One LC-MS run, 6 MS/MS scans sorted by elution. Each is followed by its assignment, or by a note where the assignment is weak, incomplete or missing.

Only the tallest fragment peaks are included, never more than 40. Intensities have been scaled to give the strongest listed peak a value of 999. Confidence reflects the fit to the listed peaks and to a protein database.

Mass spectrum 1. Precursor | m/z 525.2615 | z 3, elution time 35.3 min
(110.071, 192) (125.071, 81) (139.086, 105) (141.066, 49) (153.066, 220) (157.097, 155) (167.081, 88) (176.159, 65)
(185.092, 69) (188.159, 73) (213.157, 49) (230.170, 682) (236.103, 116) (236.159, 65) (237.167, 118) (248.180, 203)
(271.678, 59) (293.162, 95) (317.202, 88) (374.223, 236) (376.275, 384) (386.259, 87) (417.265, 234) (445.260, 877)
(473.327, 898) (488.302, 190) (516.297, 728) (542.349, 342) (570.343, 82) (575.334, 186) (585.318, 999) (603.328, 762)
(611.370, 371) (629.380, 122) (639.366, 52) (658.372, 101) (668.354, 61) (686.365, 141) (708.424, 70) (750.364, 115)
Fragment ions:
376.275	y1
473.327	y2
237.167	y2^2+
317.202	b1
374.223	b2
445.260	b3
516.297	b4
603.328	b5
750.364	b6
542.349	y3-H3PO4
271.678	y3-H3PO4^2+
629.380	y4-H3PO4
585.318	b5-H2O
686.365	b6-CH4SO
417.265	a3
488.302	a4
575.334	a5
157.097	PS-CO internal
167.081	PS-H2O internal
185.092	PS internal
230.170	intact tag
Peptide candidates:
- (tmt)-SGAASM(ox)PSS(ph)PK(tmt) (confidence 98%)
Theoretical neutral mass: 1572.7625 Da
Matched intensity: 78%
Protein: Pleckstrin homology-like domain family B member 2 (PHLDB2, Q86SQ0)
Protein's organism: Homo sapiens

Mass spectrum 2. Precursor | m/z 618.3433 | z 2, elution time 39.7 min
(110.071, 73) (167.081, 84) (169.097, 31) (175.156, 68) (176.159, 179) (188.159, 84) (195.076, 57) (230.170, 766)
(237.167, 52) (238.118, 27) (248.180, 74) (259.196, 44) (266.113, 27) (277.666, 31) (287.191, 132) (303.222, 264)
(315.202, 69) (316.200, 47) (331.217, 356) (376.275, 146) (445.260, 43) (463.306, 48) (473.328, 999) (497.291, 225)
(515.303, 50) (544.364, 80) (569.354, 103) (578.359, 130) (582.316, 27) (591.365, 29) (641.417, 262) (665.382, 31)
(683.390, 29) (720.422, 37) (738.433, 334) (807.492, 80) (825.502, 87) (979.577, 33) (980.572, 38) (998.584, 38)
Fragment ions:
376.275	y1
473.328	y2
544.364	y3
641.417	y4
331.217	b1
807.492	y6-H3PO4
497.291	b3-H3PO4
665.382	b5-H3PO4
303.222	a1
569.354	parent-H3PO4^2+
169.097	PA internal
230.170	intact tag
Peptide candidates:
- (tmt)-TPS(ph)PAPK(tmt) (confidence 95%)
- (tmt)-T(ph)PSPAPK(tmt) (confidence 5%)
Localization is not certain.
Theoretical neutral mass: 1234.6728 Da
Matched intensity: 63%

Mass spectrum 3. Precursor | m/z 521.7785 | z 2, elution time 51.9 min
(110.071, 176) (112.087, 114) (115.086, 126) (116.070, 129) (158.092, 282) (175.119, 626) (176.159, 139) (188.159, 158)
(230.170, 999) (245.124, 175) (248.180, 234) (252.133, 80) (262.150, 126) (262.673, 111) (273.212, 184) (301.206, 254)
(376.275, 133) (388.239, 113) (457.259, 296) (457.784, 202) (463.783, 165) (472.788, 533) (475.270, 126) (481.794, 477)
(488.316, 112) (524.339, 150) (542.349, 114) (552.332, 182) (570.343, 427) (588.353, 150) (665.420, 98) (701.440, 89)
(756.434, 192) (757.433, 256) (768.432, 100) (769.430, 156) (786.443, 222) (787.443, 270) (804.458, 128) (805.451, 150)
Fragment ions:
175.119	y1
262.150	y2
488.316	y4
301.206	b1
388.239	b2
158.092	y1-NH3
245.124	y2-NH3
457.259	b3-H3PO4
570.343	b4-H3PO4
273.212	a1
472.788	parent-H3PO4^2+
112.087	imm(R-NH3)
230.170	intact tag
Peptide candidates:
- (tmt)-ASS(ph)LLSR (confidence 95%)
Theoretical neutral mass: 1041.5423 Da
Matched intensity: 48%
Protein: Protein PRRC2A (PRRC2A, P48634)
Protein's organism: Homo sapiens

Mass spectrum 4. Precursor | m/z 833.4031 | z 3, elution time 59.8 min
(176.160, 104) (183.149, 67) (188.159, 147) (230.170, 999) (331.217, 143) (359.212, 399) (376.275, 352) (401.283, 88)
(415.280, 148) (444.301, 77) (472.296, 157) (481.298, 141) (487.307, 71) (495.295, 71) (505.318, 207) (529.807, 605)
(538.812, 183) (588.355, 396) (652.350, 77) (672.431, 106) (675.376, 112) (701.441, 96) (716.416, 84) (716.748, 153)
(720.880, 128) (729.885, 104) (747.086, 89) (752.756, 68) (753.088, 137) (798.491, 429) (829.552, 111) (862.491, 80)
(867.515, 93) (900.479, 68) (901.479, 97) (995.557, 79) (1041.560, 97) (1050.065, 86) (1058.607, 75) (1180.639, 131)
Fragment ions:
376.275	y1
505.318	y2
652.350	y3
862.491	y5
359.212	b1
472.296	b2
829.552	b3
415.280	b3^2+
495.295	b4^2+
487.307	y2-H2O
588.355	y3-CH4SO
701.441	y4-CH4SO
798.491	y5-CH4SO
1058.607	b5-H3PO4
529.807	b5-H3PO4^2+
331.217	a1
444.301	a2
230.170	intact tag
Peptide candidates:
- (tmt)-EIK(tmt)C(cam)S(ph)PSES(ph)PLM(ox)EK(tmt) (confidence 75%)
- (tmt)-EIK(tmt)C(cam)S(ph)PS(ph)ESPLM(ox)EK(tmt) (confidence 15%)
- (tmt)-EIK(tmt)C(cam)SPS(ph)ES(ph)PLM(ox)EK(tmt) (confidence 10%)
Localization is not certain.
Protein: Sodium-dependent phosphate transporter 1 (SLC20A1, Q8WUM9)
Protein's organism: Homo sapiens

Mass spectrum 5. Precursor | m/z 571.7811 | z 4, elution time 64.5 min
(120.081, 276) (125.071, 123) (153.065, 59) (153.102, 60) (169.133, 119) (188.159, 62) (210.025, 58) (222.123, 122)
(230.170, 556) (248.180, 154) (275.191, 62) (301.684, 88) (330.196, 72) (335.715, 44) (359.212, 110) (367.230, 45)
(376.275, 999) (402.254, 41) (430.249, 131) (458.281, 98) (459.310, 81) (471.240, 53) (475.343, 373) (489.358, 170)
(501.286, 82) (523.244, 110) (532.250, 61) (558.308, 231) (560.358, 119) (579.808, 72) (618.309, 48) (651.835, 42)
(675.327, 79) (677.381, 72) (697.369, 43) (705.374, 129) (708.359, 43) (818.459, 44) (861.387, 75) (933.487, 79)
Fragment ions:
376.275	y1
475.343	y2
359.212	b1
430.249	b2
501.286	b3
558.308	b4
705.374	b5
818.459	b6
933.487	b7
579.808	b9-H3PO4^2+
402.254	a2
677.381	a5
120.081	imm(F)
230.170	intact tag
Peptide candidates:
- (tmt)-EAAGFLDRS(ph)TSST(ph)PVK(tmt) (confidence 30%)
- (tmt)-EAAGFLDRS(ph)TSS(ph)TPVK(tmt) (confidence 15%)
- (tmt)-EAAGFLDRS(ph)TS(ph)STPVK(tmt) (confidence 10%)
- (tmt)-EAAGFLDRSTSS(ph)T(ph)PVK(tmt) (confidence 10%)
- anything else (confidence 35%)
Localization is not certain.

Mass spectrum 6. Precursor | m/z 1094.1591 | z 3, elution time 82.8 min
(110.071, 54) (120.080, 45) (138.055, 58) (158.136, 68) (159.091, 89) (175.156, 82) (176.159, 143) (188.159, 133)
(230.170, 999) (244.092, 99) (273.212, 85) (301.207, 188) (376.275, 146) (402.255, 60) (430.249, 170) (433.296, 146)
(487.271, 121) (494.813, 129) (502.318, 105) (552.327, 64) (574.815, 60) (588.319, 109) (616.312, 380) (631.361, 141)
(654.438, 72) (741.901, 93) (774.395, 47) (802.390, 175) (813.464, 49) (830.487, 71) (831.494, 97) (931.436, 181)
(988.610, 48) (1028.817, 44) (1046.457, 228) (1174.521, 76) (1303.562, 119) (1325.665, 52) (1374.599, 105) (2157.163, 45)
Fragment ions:
376.275	y1
433.296	y2
301.207	b1
430.249	b2
487.271	b3
616.312	b4
802.390	b5
931.436	b6
1046.457	b7
1174.521	b8
1303.562	b9
1374.599	b10
502.318	y3-H3PO4
631.361	y4-H3PO4
988.610	y5-H3PO4
494.813	y5-H3PO4^2+
552.327	y6-H3PO4^2+
273.212	a1
402.255	a2
588.319	a4
774.395	a5
244.092	DQ internal
120.080	imm(F)
159.091	imm(W)
230.170	intact tag
Peptide candidates:
- (tmt)-AEGEWEDQEALDY(ph)FSDK(tmt)ES(ph)GK(tmt) (confidence 50%)
- (tmt)-AEGEWEDQEALDYFS(ph)DK(tmt)ES(ph)GK(tmt) (confidence 50%)
Localization is not certain.
Protein: Bcl-2-associated transcription factor 1 (BCLAF1, Q9NYF8)
Protein's organism: Homo sapiens

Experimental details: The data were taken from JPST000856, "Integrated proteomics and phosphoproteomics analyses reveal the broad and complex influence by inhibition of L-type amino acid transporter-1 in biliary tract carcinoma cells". Species of origin: Homo sapiens. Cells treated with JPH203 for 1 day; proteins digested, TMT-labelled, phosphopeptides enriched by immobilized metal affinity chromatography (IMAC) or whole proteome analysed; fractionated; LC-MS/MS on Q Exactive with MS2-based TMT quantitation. Recorded for this sample: strain: KKU-100; material: biliary tract cancer cells; extract: IMAC phosphopeptide enrichment. Protein cleavage by trypsin. For these measurements the instrument was Q Exactive.